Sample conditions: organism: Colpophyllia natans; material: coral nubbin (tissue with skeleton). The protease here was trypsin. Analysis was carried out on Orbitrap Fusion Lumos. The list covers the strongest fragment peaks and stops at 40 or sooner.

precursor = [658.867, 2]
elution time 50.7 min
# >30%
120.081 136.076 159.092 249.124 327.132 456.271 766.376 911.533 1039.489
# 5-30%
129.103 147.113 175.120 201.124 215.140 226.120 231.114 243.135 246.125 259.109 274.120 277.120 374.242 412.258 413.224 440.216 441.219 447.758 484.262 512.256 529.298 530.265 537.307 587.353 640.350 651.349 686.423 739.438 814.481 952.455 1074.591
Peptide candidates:
- ELYPQVLEVAR (0.99)
Cleavages seen: 6 of 10 | Neutral mass: 1315.719 Da | Residues the ladder does not order: E1-L2, L7-A10
What each peak is: [(136.076, "imm. Y"), (175.120, "y1"), (215.140, "a2"), (243.135, "b2"), (447.758, "y8-NH3++"), (456.271, "y8++"), (587.353, "y5"), (686.423, "y6"), (814.481, "y7"), (911.533, "y8"), (1074.591, "y9")]